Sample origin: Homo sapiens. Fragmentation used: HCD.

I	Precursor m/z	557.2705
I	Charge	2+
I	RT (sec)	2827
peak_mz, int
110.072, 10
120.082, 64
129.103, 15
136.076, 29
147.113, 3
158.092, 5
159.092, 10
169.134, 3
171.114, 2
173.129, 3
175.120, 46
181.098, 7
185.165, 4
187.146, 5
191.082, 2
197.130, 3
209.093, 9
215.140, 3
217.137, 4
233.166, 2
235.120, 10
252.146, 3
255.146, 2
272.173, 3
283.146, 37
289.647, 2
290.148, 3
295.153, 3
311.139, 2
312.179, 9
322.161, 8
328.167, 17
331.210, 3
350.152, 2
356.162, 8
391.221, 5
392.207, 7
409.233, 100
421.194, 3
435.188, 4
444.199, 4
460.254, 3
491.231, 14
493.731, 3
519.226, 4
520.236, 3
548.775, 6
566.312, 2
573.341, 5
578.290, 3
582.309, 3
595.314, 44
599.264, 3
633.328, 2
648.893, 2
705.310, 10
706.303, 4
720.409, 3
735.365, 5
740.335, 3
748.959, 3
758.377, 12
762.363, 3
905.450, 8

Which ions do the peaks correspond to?
175.120 = y(1); 312.179 = y(2); 409.233 = y(3); 595.314 = y(4); 758.377 = y(5); 905.450 = y(6); 209.093 = b(2); 356.162 = b(3); 519.226 = b(4); 705.310 = b(5); 158.092 = y(1)-NH3; 295.153 = y(2)-NH3; 391.221 = y(3)-H2O; 392.207 = y(3)-NH3; 578.290 = y(4)-NH3; 289.647 = y(4)-NH3++; 191.082 = b(2)-H2O; 181.098 = a(2); 328.167 = a(3); 491.231 = a(4); 235.120 = internal PH; 283.146 = internal FY-CO; 311.139 = internal FY; 350.152 = internal YW; 110.072 = imm H; 120.082 = imm F; 136.076 = imm Y; 159.092 = imm W

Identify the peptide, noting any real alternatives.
{"[-17.0265]-QPFYWPHR": "confident, 99%"}